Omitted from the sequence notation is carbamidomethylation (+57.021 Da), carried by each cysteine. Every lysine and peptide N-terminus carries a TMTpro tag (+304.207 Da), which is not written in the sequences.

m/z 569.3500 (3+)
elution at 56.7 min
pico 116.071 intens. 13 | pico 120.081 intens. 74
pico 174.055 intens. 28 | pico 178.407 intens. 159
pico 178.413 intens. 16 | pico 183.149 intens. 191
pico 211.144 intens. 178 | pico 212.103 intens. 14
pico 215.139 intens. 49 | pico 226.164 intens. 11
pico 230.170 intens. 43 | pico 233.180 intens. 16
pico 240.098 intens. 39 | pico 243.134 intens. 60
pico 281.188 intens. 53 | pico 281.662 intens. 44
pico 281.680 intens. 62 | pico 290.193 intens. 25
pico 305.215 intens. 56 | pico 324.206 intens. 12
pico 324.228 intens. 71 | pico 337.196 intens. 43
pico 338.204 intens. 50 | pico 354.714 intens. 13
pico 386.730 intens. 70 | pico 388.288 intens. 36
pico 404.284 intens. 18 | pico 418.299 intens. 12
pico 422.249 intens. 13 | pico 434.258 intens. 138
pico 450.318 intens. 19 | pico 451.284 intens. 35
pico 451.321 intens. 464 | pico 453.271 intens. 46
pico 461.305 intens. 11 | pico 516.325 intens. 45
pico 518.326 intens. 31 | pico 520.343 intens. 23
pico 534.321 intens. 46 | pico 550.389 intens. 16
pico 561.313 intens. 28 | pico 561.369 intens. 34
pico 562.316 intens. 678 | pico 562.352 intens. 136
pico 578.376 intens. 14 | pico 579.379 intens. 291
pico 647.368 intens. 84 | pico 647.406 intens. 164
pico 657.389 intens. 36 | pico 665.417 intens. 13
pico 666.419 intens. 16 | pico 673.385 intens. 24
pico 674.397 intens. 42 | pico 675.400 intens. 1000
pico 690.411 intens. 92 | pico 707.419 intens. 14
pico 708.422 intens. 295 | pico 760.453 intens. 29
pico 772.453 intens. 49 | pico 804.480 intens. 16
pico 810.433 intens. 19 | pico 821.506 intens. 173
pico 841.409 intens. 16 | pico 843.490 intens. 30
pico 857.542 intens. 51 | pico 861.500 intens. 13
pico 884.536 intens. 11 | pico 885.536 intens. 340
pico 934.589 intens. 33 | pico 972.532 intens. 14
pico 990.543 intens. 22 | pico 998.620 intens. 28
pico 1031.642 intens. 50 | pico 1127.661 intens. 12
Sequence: EQIPLLEQK [99%]
Formula: C65[13C]14H134N14[15N]4O22 | Monoisotopic mass: 1705.0271 Da | Precursor mass error: +0.6 ppm | Share of listed intensity explained: 79% | Protein: Methylmalonic aciduria type A protein, mitochondrial (MMAA, Q8IVH4) | Position in protein: 387-395 | Neutral mass: 1705.028 Da | Stretches of unproven order: none
Ion assignments:
183.149 internal IP-CO
211.144 internal IP
215.139 internal LE-CO
226.164 y1++
243.134 internal LE
281.680 y2-NH3++
290.193 y2++
305.215 cleaved tag
324.228 internal IPL
354.714 y3++
434.258 b1
451.321 y1
453.271 internal PLLE
516.325 y6++
534.321 a2
561.369 y2-H2O
562.316 b2
562.352 y2-NH3
579.379 y2
647.406 a3
657.389 b3-H2O
675.400 b3
690.411 y3-H2O
708.422 y3
772.453 b4
804.480 y4-NH3
821.506 y4
857.542 a5
885.536 b5
934.589 y5
998.620 b6
1031.642 y6
1127.661 b7

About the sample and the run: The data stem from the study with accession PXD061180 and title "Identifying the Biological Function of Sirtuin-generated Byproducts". Organism(s): Homo sapiens. Recorded for this sample: strain: HCT116; material: cell lysate; extract: soluble fraction after 48-58 °C heat gradient; multiplexed treatments: water control, O-acetyl-ADP-ribose, ADP-ribose, nicotinamide, NAD, AMP (1 mM each). The digest was prepared with trypsin. Fragmentation by HCD; spectra measured on Orbitrap Fusion Lumos.